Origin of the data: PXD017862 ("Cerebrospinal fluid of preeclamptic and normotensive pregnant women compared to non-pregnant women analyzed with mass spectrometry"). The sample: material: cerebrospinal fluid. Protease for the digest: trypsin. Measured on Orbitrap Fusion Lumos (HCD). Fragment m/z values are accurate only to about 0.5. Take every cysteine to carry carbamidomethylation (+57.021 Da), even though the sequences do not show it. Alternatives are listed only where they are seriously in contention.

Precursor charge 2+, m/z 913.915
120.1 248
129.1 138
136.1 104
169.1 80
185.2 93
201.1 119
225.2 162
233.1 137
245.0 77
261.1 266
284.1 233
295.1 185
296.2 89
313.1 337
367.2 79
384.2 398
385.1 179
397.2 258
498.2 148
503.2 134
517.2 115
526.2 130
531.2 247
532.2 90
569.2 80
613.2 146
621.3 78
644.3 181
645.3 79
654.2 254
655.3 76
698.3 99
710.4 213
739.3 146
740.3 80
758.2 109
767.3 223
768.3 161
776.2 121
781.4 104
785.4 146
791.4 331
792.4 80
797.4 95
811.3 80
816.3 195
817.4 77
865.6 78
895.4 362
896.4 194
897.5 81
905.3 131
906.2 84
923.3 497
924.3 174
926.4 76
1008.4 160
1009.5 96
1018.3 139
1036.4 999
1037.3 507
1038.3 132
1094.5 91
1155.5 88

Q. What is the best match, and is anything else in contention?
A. HSASDDYFIPSQAFLE (very strong, 99%)

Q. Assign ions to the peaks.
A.
261.1  y2 +LE
791.4  y7
225.2  b2 +HS
498.2  b5 +ASD
613.2  b6 +D
776.2  b7 +Y
923.3  b8 +F
1036.4  b9 +I
710.4  b13^2
758.2  b7-H2O
1018.3  b9-H2O
1008.4  a9
120.1  F immonium
136.1  Y immonium
792.4  y7+i
924.3  b8+i
1037.3  b9+i

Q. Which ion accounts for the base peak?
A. The peak at m/z 1036.4 is b9: the first 9 residues (HSASDDYFI), charge 1+.

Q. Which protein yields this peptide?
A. SPARC-like protein 1 (SPARCL1, Q14515), residues 355 to 370.